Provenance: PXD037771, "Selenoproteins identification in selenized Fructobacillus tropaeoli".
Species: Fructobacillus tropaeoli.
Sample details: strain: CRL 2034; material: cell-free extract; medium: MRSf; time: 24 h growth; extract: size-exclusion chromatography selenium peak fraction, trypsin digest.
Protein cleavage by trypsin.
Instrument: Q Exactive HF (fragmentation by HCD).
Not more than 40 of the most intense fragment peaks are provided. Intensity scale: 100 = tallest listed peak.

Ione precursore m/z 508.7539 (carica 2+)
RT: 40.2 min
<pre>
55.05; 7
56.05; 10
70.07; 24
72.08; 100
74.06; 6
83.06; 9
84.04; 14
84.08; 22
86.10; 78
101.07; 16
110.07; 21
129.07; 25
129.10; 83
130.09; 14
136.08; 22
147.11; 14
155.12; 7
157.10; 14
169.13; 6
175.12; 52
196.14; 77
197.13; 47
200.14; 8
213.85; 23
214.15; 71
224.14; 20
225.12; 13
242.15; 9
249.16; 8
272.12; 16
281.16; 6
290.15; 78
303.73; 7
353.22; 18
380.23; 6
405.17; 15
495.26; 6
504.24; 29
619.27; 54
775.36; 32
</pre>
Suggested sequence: QIGVDVDDR
P(correct): 0.99
Modified residues: none
Molecular formula: C41H69N13O17
Monoisotopic mass: 1015.4934 Da
Bonds covered: 6 of 8
Source protein: Lipid II isoglutaminyl synthase (glutamine-hydrolyzing) subunit GatD (gatD, A0ABM9MTZ4)
Residues: 34-42
Organism: Fructobacillus tropaeoli
Ion assignments: V immonium at 72.08 | int(GV-28) at 129.10 | y2 at 290.15 | L/I immonium at 86.10 | a2 at 214.15 | y5 at 619.27 | y1 at 175.12 | y7 at 775.36 | y4 at 504.24 | b2-18 at 224.14 | int(GVD) at 272.12 | a1 at 101.07 | y3 at 405.17 | int(GV) at 157.10 | Q-17 immonium at 84.04 | b2-17 at 225.12 | b2 at 242.15 | b5-18 at 495.26 | b3-18 at 281.16 | b4-18 at 380.23